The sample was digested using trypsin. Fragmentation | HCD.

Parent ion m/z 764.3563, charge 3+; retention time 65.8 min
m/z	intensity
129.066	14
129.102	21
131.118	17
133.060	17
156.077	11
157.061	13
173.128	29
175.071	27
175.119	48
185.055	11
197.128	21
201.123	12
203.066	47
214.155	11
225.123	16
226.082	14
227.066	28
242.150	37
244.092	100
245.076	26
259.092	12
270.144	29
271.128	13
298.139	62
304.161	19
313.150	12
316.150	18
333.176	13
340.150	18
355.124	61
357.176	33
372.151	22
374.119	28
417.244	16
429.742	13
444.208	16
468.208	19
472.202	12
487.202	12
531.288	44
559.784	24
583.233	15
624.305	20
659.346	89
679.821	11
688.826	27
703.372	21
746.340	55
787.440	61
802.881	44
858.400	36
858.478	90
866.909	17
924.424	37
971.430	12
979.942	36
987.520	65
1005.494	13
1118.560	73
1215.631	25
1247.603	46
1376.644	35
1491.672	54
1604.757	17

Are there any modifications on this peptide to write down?
Yes: deamidation on N1.

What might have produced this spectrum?
N[Deamidated]SLQDQLDEEMEAKQNLER 0.99

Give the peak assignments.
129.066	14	?
129.102	21	?
131.118	17	?
133.060	17	?
156.077	11	?
157.061	13	?
173.128	29	internal SL-CO
175.071	27	a2
175.119	48	y1
185.055	11	b2-H2O
197.128	21	?
201.123	12	internal SL
203.066	47	b2
214.155	11	internal LQ-CO
225.123	16	?
226.082	14	?
227.066	28	internal DE-H2O
242.150	37	internal LQ
244.092	100	internal QD
245.076	26	internal DE
259.092	12	internal EE
270.144	29	?
271.128	13	?
298.139	62	b3-H2O
304.161	19	y2
313.150	12	?
316.150	18	b3
333.176	13	?
340.150	18	?
355.124	61	?
357.176	33	internal LQD
372.151	22	internal QDQ
374.119	28	internal DEE
417.244	16	y3
429.742	13	y7++
444.208	16	b4
468.208	19	?
472.202	12	internal DQLD
487.202	12	internal LDEE
531.288	44	y4
559.784	24	y9++
583.233	15	?
624.305	20	y10++
659.346	89	y5
679.821	11	y11-H2O++
688.826	27	y11++
703.372	21	?
746.340	55	y12++
787.440	61	y6
802.881	44	y13++
858.400	36	y14-NH3++
858.478	90	y7
866.909	17	y14++
924.424	37	y15++
971.430	12	?
979.942	36	y16-NH3++
987.520	65	y8
1005.494	13	?
1118.560	73	y9
1215.631	25	?
1247.603	46	y10
1376.644	35	y11
1491.672	54	y12
1604.757	17	y13

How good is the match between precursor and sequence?
m/z (calc) = 764.3534; error = +3.8 ppm.